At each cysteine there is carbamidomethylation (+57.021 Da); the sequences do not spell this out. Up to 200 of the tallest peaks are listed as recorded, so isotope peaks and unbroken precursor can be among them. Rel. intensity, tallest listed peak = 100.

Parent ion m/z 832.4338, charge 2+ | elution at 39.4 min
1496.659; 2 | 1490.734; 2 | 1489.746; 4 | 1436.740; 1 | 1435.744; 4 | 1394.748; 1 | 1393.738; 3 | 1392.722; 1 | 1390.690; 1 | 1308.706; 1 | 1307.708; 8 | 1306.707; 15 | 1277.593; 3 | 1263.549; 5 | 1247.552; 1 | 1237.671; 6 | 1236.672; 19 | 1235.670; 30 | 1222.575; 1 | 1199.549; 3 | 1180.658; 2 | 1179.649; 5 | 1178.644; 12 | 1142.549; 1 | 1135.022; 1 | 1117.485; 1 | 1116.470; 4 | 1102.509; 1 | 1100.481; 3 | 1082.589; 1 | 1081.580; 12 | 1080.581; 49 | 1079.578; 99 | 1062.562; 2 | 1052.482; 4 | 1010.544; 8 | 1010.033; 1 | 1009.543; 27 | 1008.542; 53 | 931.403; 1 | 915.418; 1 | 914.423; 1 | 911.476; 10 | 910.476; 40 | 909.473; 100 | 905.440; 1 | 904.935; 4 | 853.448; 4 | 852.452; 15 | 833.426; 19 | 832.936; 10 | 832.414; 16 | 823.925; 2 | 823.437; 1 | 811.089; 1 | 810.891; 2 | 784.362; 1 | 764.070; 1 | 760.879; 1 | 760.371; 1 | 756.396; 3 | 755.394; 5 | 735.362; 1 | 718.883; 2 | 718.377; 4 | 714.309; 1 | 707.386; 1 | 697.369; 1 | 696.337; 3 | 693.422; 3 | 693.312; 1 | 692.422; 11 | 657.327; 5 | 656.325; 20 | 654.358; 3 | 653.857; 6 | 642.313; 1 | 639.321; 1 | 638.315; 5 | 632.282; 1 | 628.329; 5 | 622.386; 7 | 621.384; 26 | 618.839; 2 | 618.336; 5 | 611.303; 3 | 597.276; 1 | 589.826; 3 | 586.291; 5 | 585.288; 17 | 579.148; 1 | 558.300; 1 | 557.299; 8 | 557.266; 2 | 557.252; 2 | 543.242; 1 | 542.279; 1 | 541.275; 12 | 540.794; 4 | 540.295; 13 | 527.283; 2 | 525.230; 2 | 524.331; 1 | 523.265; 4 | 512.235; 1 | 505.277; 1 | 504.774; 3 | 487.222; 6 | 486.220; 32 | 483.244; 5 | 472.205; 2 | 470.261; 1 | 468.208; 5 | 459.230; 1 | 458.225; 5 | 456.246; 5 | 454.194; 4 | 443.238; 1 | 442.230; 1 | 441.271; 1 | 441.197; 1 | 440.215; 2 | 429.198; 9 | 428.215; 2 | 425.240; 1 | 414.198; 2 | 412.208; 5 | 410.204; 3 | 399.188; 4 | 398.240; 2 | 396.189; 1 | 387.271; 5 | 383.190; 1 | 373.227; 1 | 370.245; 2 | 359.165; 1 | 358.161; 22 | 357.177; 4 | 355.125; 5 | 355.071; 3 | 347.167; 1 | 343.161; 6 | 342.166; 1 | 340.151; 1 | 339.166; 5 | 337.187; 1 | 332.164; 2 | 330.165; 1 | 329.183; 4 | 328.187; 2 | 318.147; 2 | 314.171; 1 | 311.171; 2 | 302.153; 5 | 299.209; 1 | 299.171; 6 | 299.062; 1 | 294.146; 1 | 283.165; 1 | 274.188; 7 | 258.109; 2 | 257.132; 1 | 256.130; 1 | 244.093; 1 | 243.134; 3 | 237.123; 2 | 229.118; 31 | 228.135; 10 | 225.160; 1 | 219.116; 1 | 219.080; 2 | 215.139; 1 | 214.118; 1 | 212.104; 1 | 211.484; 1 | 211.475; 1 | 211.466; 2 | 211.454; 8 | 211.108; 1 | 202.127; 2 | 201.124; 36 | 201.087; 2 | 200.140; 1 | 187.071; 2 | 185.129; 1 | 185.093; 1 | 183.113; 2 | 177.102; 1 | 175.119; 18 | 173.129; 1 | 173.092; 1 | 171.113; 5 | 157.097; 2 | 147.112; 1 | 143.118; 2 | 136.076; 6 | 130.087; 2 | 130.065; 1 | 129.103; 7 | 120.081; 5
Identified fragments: 129.103 is internal GV-28, 143.118 is internal VA-28, 157.097 is internal GV, 171.113 is internal VA, 173.092 is internal EA-28, 175.119 is y1, 201.087 is internal EA, 201.124 is a2, 202.127 is a2 isotope, 211.108 is b2-18, 215.139 is internal LE-28, 228.135 is internal AGV, 229.118 is b2, 243.134 is internal LE, 258.109 is internal EAG, 274.188 is y2, 299.171 is internal AGVA, 314.171 is internal LEA, 330.165 is a3, 340.151 is b3-18, 357.177 is internal EAGV, 358.161 is b3, 359.165 is b3 isotope, 370.245 is y3-17, 387.271 is y3, 429.198 is b4, 458.225 is a5, 459.230 is a5 isotope, 468.208 is b5-18, 486.220 is b5, 487.222 is b5 isotope, 504.774 is y9(2+), 505.277 is y9(2+) isotope, 524.331 is y4, 540.295 is y10(2+), 540.794 is y10(2+) isotope, 585.288 is b6, 586.291 is b6 isotope, 589.826 is y11(2+), 618.336 is y12(2+), 618.839 is y12(2+) isotope, 621.384 is y5, 622.386 is y5 isotope, 628.329 is a7, 638.315 is b7-18, 639.321 is b7-18 isotope, 653.857 is y13(2+), 654.358 is y13(2+) isotope, 656.325 is b7, 657.327 is b7 isotope, 692.422 is y6, 693.422 is y6 isotope, 718.377 is y14(2+), 718.883 is y14(2+) isotope, 755.394 is b8, 756.396 is b8 isotope, 823.925 is prec-17(2+), 852.452 is y7, 853.448 is y7 isotope, 909.473 is y8, 910.476 is y8 isotope, 911.476 is y8 2nd isotope, 1008.542 is y9, 1009.543 is y9 isotope, 1010.544 is y9 2nd isotope, 1079.578 is y10, 1080.581 is y10 isotope, 1081.580 is y10 2nd isotope, 1082.589 is y10 3rd isotope, 1178.644 is y11, 1179.649 is y11 isotope, 1180.658 is y11 2nd isotope, 1235.670 is y12, 1236.672 is y12 isotope, 1237.671 is y12 2nd isotope, 1277.593 is b13, 1306.707 is y13, 1307.708 is y13 isotope, 1308.706 is y13 2nd isotope, 1390.690 is b14, 1435.744 is y14, 1436.740 is y14 isotope, 1489.746 is b15
ID: DLEAGVAVGCAPHLVR
Probability: 99%
Alternatives: -
Molecular formula: C71H118N22O22S | Precursor mass error: +1.1 ppm | Source protein: D,D-heptose 1,7-bisphosphate phosphatase (gmhB, Q0KEA1) | Protein positions: 135-150 | Stretches of unproven order: D1-L2

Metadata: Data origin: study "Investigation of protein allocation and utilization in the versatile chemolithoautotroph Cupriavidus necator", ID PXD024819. Species: Cupriavidus necator H16. Bead-beating lysis in urea/TEAB, DTT reduction, chloroacetamide alkylation, Lys-C and trypsin digestion, SPE cleanup; nanoLC C18 (50 cm) 90 min gradient on Q Exactive HF, data-dependent top-8 acquisition, label-free. Experimental condition: strain: H16 (DSM 428); genome: GCA_000009285.2; material: whole cells; setting: chemostat steady state; medium: minimal medium, ammonium limitation (fructose carbon source); dilution rate: 0.25 per hour. The peptides result from digestion with trypsin. Measured on Q Exactive HF (HCD).